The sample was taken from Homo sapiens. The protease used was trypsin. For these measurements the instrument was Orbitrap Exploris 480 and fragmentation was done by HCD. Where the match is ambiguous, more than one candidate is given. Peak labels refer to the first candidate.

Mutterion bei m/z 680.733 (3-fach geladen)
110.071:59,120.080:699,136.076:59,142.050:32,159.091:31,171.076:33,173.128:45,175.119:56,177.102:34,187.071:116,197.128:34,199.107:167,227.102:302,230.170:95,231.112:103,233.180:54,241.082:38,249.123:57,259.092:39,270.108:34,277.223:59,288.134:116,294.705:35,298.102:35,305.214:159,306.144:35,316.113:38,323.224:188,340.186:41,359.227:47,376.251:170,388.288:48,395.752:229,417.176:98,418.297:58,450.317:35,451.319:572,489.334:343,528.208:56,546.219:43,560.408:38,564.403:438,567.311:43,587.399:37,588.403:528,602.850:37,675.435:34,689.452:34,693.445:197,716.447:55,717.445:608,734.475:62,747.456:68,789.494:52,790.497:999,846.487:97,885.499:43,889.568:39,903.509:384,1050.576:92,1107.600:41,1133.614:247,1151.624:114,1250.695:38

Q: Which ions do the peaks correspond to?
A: 120.08 imm F, 187.07 internal Q(deam)G, 197.13 internal VP, 199.11 internal PE-CO, 227.10 internal PE, 231.11 internal FT-H2O, 241.08 internal EQ(deam)-H2O, 249.12 internal FT, 259.09 internal EQ(deam), 288.13 internal GFT-H2O, 298.10 internal EQ(deam)G-H2O, 305.21 whole tag, 306.14 internal GFT, 316.11 internal EQ(deam)G, 340.19 internal PEI, 376.25 b1, 395.75 y4^2, 451.32 y1, 489.33 b2, 560.41 a3, 564.40 y2, 588.40 b3, 675.44 y3-H2O, 689.45 a4, 693.45 y3, 717.45 b4, 790.50 y4, 846.49 b5, 885.50 b6-H2O, 889.57 y5, 903.51 b6, 1050.58 b7, 1133.61 b8-H2O, 1151.62 b8, 1250.70 b9

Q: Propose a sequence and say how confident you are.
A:
1) (tmtpro)-ALVEQ(deam)GFTVPEIK(tmtpro): 99%

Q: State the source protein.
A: Apolipoprotein B-100 (APOB, P04114), residues 2579 to 2591.

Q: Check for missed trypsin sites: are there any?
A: Missed sites: 0.

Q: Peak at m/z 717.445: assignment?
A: mz=717.445; ion=b4; description=the first 4 residues (ALVE), charge 1+